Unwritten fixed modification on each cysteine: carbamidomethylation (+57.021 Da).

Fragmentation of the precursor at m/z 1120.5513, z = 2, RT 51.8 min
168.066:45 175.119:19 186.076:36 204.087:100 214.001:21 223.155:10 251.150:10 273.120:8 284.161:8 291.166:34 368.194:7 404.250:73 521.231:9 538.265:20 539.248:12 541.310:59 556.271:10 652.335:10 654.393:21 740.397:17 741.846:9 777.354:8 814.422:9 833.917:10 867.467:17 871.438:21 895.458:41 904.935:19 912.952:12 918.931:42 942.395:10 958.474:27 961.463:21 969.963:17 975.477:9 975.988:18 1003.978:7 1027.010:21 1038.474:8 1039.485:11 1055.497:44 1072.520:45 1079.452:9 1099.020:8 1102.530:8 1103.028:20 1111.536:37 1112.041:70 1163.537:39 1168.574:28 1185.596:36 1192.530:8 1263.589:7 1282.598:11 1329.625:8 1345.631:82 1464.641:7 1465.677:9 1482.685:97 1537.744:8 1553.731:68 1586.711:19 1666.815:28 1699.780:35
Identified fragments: 291.17 -> y3, 404.25 -> y4, 541.31 -> y5, 654.39 -> y6, 814.42 -> y7, 871.44 -> y8, 958.47 -> y9, 1072.52 -> y10, 1185.60 -> y11, 1345.63 -> y12, 1482.69 -> y13, 741.85 -> y13^2, 1553.73 -> y14, 777.35 -> y14^2, 1666.82 -> y15, 833.92 -> y15^2, 912.95 -> y17^2, 969.96 -> y18^2, 895.46 -> b9, 1055.50 -> b10, 1168.57 -> b11, 1282.60 -> b12, 1586.71 -> b15, 1699.78 -> b16, 918.93 -> b17^2, 975.48 -> b18^2, 1003.98 -> b19^2, 1465.68 -> y13-NH3, 961.46 -> y18-NH3^2, 284.16 -> b3-H2O, 556.27 -> b6-H2O, 740.40 -> b8-H2O, 1038.47 -> b10-NH3, 867.47 -> a9, 1111.54 -> prec-H2O^2, 1112.04 -> prec-NH3^2, 223.16 -> LH-CO internal, 251.15 -> LH internal, 273.12 -> NGT internal, 1039.49 -> b10-NH3+i
Best hit: TSLNGTLAHCINSGCLHLGSK 99%
Modifications: only the fixed ones | Calculated monoisotopic mass: 2239.0838 Da | Matched intensity: 71% | Bonds covered: 16 of 20 | From protein: Arginine kinase (DPMN_045310, A0A9D4I1A3) | Taxon: Dreissena polymorpha | Observed mass: 2239.088 Da

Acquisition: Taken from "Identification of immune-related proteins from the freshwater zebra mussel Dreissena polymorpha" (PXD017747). Species of origin: Dreissena polymorpha. The study looks for immune proteins of the zebra mussel Dreissena polymorpha by exposing pooled hemolymph ex vivo for 4 h to the protozoan Cryptosporidium parvum or to RNA poly I:C (a virus mimic), against unexposed controls. Hemocytes and plasma were analysed separately by label-free shotgun proteomics, with five replicates per condition and compartment. Enzyme: trypsin. MS/MS acquired on Q Exactive HF.